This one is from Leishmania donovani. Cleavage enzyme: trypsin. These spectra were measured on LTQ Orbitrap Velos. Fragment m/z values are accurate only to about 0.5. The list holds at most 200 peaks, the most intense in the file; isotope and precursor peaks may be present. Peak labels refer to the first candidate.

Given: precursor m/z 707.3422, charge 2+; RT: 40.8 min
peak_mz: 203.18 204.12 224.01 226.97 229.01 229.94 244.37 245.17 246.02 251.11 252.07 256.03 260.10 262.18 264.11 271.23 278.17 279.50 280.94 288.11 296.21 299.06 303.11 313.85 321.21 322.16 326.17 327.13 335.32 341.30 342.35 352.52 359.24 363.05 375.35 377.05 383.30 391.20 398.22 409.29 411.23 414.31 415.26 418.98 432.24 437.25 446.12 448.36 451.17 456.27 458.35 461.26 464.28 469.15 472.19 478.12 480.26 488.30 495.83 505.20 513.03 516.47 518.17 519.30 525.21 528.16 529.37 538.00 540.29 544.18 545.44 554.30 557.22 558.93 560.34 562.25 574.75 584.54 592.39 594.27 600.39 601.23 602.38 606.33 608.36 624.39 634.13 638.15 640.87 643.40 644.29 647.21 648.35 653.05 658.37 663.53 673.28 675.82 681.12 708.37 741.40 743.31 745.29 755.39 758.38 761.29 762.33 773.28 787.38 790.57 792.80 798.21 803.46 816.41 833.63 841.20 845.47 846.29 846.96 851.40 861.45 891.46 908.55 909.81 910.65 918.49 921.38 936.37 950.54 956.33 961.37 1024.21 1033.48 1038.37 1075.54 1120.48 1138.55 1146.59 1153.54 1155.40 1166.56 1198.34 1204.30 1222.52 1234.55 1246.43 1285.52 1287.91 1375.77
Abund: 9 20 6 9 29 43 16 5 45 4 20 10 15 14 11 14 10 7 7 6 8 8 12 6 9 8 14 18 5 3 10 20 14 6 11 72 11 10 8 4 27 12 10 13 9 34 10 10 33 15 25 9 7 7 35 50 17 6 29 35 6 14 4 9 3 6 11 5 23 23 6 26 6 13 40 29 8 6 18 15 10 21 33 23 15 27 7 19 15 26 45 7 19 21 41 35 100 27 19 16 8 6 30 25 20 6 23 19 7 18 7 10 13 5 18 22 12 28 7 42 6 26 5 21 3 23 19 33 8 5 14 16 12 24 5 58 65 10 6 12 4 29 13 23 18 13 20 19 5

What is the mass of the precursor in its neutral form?
1412.670 Da [(m/z − 1.00728) × 2].

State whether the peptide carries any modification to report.
Yes, namely oxidation on M11.

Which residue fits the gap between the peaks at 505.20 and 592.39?
The residue matching the gap of 87.19 is serine (S), residue mass 87.03.

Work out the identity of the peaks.
409.29: y3
624.39: y5
1138.55: y10
1285.52: y11
643.40: y11++
505.20: b4
592.39: b5
790.57: b7
918.49: b8
1120.48: b10
488.30: b4-NH3
673.28: b6-H2O
773.28: b7-NH3

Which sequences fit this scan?
KFNDSVVQSDM[Oxidation]K - 99%